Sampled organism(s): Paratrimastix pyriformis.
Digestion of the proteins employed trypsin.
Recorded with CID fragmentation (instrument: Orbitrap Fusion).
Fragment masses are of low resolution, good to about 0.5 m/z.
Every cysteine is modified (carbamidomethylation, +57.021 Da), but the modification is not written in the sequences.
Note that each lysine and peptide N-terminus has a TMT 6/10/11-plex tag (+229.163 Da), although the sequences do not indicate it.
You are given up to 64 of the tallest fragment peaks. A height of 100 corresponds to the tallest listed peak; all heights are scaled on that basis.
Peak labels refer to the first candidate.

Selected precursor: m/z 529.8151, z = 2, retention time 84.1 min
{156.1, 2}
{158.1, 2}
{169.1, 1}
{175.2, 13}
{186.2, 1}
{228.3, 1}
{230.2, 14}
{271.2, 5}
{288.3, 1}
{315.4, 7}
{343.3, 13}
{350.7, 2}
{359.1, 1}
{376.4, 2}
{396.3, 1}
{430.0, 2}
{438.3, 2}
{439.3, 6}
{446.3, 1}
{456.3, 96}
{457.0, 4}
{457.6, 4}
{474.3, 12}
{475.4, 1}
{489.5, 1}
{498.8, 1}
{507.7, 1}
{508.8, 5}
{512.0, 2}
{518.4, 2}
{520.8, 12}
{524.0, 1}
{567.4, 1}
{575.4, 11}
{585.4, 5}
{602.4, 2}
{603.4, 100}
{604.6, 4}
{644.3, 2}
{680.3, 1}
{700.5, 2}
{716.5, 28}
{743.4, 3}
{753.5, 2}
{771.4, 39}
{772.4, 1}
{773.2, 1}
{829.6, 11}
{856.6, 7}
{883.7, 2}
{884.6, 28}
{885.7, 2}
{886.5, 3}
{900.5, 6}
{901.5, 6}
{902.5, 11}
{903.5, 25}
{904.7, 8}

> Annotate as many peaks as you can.
175.2 y1; 456.3 y4; 716.5 y6; 343.3 b1; 474.3 b2; 603.4 b3; 771.4 b5; 884.6 b6; 271.2 y2-NH3; 439.3 y4-NH3; 315.4 a1; 575.4 a3; 743.4 a5; 856.6 a6; 520.8 precursor-H2O(2+); 475.4 b2 iso1; 772.4 b5 iso1; 885.7 b6 iso1

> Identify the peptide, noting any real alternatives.
LMEPALR - 99%

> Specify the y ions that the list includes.
y1, y4 and y6.